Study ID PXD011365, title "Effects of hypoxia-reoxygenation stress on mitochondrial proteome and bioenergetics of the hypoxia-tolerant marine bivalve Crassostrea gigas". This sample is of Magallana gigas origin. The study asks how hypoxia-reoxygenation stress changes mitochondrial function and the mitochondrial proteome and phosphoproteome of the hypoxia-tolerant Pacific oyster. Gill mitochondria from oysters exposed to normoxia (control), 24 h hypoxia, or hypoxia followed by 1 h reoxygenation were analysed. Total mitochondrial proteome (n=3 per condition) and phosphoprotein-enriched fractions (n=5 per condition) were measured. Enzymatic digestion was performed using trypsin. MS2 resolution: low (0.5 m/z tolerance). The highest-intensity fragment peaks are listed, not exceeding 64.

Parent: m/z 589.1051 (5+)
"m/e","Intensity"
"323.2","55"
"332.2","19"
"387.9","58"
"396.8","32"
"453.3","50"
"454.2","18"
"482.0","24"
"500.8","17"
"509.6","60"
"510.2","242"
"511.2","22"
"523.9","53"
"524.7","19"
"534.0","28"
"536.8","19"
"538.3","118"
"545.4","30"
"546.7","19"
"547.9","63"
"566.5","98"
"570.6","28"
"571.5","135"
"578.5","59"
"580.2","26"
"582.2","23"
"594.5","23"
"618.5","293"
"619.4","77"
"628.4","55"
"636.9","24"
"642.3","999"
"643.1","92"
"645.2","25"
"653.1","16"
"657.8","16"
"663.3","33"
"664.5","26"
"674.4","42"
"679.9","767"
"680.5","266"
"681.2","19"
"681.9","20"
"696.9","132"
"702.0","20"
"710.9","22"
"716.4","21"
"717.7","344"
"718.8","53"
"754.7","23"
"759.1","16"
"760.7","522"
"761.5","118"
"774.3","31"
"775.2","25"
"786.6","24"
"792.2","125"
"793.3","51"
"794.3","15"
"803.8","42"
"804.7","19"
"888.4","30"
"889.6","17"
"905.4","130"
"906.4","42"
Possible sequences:
1) TGC(cam)NTEEILAVLAHELGHWSLNHVLK: probable, 90%
Modifications: carbamidomethylation on C3
Elemental formula: C130H205N37O39S
Bonds covered: 5 of 25
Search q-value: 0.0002
Precursor neutral mass: 2940.489 Da
Residues the ladder does not order: T1-E6, V11-K26
What each peak is: 618.5 -> y16+++; 642.3 -> y17+++; 679.9 -> y18+++; 717.7 -> y19+++; 760.7 -> y20+++; 663.3 -> b6+; 792.2 -> b7+; 905.4 -> b8+; 645.2 -> b6-H2O+; 774.3 -> b7-H2O+; 888.4 -> b8-NH3+; 793.3 -> b7+ isotope; 906.4 -> b8+ isotope